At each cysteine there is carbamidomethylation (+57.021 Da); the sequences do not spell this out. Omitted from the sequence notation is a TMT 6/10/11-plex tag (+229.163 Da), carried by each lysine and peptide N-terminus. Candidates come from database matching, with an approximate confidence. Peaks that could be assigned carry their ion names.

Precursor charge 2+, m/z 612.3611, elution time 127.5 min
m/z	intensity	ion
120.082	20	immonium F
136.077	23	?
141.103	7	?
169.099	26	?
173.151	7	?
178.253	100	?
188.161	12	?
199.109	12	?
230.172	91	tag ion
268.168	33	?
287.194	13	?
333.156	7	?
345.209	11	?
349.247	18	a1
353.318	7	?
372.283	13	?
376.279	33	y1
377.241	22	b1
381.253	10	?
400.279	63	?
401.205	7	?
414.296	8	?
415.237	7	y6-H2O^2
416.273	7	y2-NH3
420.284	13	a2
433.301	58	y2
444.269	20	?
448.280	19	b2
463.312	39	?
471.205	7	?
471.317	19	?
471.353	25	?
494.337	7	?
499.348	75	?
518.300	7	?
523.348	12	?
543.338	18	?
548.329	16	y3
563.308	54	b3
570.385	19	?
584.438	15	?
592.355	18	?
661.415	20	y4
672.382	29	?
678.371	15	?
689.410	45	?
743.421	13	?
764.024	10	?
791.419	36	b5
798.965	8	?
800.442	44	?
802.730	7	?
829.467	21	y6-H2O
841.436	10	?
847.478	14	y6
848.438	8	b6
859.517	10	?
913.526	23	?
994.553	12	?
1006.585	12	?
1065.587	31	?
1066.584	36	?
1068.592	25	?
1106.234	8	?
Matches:
1. FADLDGK - 99%
Modified residues: only the fixed ones
Elemental formula: C50[13C]8H92N10[15N]2O16
Theoretical neutral mass: 1222.6963 Da
Precursor error: +9.2 ppm
Bond coverage: 6 of 6
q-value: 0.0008
Protein: Putative cell wall binding repeat 2-containing protein (Dhaf_4483, B8FWI6)
Organism: Desulfitobacterium hafniense
Residues the ladder does not order: none

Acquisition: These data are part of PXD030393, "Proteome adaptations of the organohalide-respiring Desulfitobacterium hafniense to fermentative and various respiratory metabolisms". Sampled organism(s): Desulfitobacterium hafniense DCB-2. Recorded for this sample: strain: DCB-2; material: cells; extract: OFF-Gel peptide fraction; fraction: 01. Protease used: trypsin. MS instrument: Orbitrap Fusion Lumos | fragmentation: HCD.